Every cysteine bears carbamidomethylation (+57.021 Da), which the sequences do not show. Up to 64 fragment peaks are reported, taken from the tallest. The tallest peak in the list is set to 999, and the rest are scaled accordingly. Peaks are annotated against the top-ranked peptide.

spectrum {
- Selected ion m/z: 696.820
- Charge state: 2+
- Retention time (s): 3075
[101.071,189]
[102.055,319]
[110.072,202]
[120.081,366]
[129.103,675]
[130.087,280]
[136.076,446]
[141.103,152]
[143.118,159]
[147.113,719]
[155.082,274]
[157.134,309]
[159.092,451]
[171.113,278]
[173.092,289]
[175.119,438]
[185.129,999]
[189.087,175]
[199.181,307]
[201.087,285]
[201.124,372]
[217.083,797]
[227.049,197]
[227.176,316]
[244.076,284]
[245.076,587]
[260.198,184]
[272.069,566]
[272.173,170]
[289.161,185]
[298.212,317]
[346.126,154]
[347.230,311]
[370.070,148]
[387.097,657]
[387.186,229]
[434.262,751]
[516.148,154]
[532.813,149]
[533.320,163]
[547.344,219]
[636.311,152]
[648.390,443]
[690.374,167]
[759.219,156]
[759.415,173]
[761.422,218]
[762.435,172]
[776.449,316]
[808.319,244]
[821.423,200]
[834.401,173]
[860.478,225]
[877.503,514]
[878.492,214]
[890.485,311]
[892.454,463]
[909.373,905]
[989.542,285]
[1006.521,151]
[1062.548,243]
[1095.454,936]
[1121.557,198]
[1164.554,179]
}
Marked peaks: 147.11: y1 +K, 260.20: y2 +L, 347.23: y3 +S, 434.26: y4 +S, 547.34: y5 +I, 648.39: y6 +T, 776.45: y7 +Q, 877.50: y8 +T, 1006.52: y9 +E, 1121.56: y10 +D, 272.07: b2 +CQ[-17.0265], 387.10: b3 +D, 516.15: b4 +E, 129.10: y1-H2O, 130.09: y1-NH3, 759.42: y7-NH3, 860.48: y8-NH3, 370.07: b3-NH3, 244.08: a2, 346.13: int. DET, 101.07: immonium Q, 102.06: immonium E
Top hit: CQ[-17.0265]DETQTISSLK
Probability correct: 90%
Elemental formula: C56H93N15O24S; Calculated monoisotopic mass: 1391.6239 Da; Backbone bonds with an ion: 10 of 11; Protein match: Epidermal growth factor receptor substrate 15-like 1 (Eps15l1, Q60902); Protein positions: 468-479; Observed mass: 1391.625 Da; Residues the ladder does not order: C1-Q2

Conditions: Source organism: Mus musculus. Peptides were produced with trypsin as the protease. Precursors were fragmented using HCD; instrument: Q Exactive.